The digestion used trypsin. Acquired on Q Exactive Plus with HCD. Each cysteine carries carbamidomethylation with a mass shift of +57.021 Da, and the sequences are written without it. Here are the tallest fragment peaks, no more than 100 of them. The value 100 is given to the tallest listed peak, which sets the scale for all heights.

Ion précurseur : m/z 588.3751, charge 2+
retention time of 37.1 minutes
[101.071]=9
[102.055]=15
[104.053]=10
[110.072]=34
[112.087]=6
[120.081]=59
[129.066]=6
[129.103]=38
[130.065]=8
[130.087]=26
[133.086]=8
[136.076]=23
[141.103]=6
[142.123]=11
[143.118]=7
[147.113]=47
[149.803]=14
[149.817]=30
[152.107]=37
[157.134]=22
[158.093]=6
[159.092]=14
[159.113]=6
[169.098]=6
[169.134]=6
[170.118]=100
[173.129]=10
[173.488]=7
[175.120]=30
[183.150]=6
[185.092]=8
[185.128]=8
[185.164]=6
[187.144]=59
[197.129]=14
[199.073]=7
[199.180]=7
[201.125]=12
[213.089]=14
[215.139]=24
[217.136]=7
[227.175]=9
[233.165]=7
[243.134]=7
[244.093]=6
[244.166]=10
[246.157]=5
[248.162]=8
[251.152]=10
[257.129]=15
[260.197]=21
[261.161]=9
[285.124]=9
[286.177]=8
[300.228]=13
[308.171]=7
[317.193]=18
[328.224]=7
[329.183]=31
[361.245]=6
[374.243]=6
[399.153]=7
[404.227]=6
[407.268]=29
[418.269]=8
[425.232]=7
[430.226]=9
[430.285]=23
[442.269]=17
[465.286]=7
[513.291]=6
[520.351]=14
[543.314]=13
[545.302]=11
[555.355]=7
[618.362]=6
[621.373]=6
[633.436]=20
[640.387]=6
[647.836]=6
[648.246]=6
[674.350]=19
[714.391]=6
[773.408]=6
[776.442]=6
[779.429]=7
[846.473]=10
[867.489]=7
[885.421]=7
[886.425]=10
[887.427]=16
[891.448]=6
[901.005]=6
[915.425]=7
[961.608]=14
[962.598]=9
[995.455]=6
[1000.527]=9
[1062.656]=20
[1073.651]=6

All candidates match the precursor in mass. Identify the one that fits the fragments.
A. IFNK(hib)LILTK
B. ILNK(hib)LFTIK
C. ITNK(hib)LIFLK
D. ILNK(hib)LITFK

It is C, ITNK(hib)LIFLK. Compare the matched b and y ions: 5 for A, 7 for B, 10 for C and 5 for D.

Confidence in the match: very likely
Peaks accounted for: 187.14 -> a(2), 120.08 -> imm F, 147.11 -> y(1), 129.10 -> y(1)-H2O, 329.18 -> b(3), 407.27 -> y(3), 130.09 -> y(1)-NH3, 215.14 -> b(2), 260.20 -> y(2), 1062.66 -> y(8), 633.44 -> y(5), 442.27 -> int(NK(hib)L), 520.35 -> y(4), 197.13 -> b(2)-H2O, 961.61 -> y(7), 543.31 -> b(4), 555.36 -> int(NK(hib)LI), 374.24 -> int(LIF)